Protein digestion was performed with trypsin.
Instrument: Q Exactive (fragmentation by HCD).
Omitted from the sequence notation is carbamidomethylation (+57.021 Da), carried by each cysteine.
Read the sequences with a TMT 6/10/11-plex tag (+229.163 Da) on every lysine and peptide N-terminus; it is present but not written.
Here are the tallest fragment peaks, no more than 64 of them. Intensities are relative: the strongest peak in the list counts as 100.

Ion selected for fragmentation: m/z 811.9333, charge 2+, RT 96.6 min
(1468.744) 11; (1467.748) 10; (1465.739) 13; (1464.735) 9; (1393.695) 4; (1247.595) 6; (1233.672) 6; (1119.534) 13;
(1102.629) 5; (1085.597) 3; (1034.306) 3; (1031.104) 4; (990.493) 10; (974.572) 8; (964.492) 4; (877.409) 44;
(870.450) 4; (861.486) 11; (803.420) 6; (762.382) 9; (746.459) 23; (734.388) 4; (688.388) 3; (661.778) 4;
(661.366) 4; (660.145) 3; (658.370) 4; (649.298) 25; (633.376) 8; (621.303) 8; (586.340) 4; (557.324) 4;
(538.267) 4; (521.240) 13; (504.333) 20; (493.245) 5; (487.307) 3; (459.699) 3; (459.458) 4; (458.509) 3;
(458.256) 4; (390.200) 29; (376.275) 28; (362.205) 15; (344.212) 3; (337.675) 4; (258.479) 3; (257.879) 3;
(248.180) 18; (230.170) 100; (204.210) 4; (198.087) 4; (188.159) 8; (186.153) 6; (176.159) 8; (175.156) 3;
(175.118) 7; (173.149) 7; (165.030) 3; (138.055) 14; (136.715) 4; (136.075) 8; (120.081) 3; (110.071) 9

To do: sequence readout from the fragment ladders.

The precursor at m/z 811.9333, charge 2+, has a neutral mass of 1621.852 Da.

Take water plus a proton (19.018) as the start and read the y series from the C-terminus:
y1 376.275: +357.257 = K(+229.16)
y2 504.333: +128.058 = Q
y3 633.376: +129.043 = E
y4 746.459: +113.083 = L/I
y5 861.486: +115.027 = D
y6 974.572: +113.086 = L/I
y7 1102.629: +128.057 = Q
y8 1233.672: +131.043 = M
Step from the final y ion to the whole peptide (MH+): 389.19 = C(+57.02) with the terminal +229.16

b ions in order from the N-terminus, measured from a proton (1.007):
b1 390.200: +389.193 = C(+57.02) with the terminal +229.16
b2 521.240: +131.040 = M
b3 649.298: +128.058 = Q
b4 762.382: +113.084 = L/I
b5 877.409: +115.027 = D
b6 990.493: +113.084 = L/I
b7 1119.534: +129.041 = E
b8 1247.595: +128.061 = Q
Step from the final b ion to the whole peptide (MH+ - H2O): 357.25 = K(+229.16)

The assignment is CMQLDLEQK, and calculation gives its mass as 1621.857 Da. These steps cannot tell L from I.

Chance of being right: 99%
Peaks accounted for: 230.170 tag ion, 362.205 a1, 376.275 y1, 390.200 b1, 487.307 y2-NH3, 493.245 a2, 504.333 y2, 521.240 b2, 621.303 a3, 633.376 y3, 649.298 b3, 734.388 a4, 746.459 y4, 762.382 b4, 803.420 prec-NH3++, 861.486 y5, 877.409 b5, 974.572 y6, 990.493 b6, 1085.597 y7-NH3, 1102.629 y7, 1119.534 b7, 1233.672 y8, 1247.595 b8